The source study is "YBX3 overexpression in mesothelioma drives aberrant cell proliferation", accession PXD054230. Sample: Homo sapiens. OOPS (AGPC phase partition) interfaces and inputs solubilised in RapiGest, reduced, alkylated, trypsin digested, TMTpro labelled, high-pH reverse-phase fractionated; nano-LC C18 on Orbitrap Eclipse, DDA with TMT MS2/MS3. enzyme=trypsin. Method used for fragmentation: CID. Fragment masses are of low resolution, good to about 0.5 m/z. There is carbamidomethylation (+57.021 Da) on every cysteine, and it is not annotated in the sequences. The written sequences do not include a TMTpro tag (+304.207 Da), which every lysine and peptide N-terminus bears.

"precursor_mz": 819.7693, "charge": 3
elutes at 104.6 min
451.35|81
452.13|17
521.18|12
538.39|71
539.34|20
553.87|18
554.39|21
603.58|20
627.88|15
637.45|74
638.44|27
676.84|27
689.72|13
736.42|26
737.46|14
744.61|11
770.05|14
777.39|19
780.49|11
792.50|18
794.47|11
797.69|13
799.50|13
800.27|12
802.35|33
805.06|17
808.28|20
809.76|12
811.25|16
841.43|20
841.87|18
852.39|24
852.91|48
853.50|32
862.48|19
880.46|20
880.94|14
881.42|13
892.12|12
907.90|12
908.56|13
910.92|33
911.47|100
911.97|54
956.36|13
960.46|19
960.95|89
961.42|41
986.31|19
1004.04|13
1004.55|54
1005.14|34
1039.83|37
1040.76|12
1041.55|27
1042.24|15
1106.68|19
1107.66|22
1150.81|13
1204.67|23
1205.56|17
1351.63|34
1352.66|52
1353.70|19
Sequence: YFEPEAYFPSWVVSK
Confidence: 99%
Modified residues: only the fixed ones
Theoretical neutral mass: 2456.2913 Da
Share of listed intensity explained: 38%
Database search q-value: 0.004
Species: Homo sapiens
Precursor neutral mass: 2456.286 Da
Order taken from the database: Y1-P4, P9-W11
Assignments: 451.35 -> y1+, 538.39 -> y2+, 539.34 -> y2+ isotope, 553.87 -> y7++, 637.45 -> y3+, 638.44 -> y3+ isotope, 736.42 -> y4+, 737.46 -> y4+ isotope, 744.61 -> y10++, 841.43 -> b4+, 852.39 -> b11-H2O++, 910.92 -> b12++, 960.95 -> b13++, 1004.04 -> b14++, 1041.55 -> b6+, 1106.68 -> y7+, 1204.67 -> b7+, 1205.56 -> b7+ isotope, 1351.63 -> b8+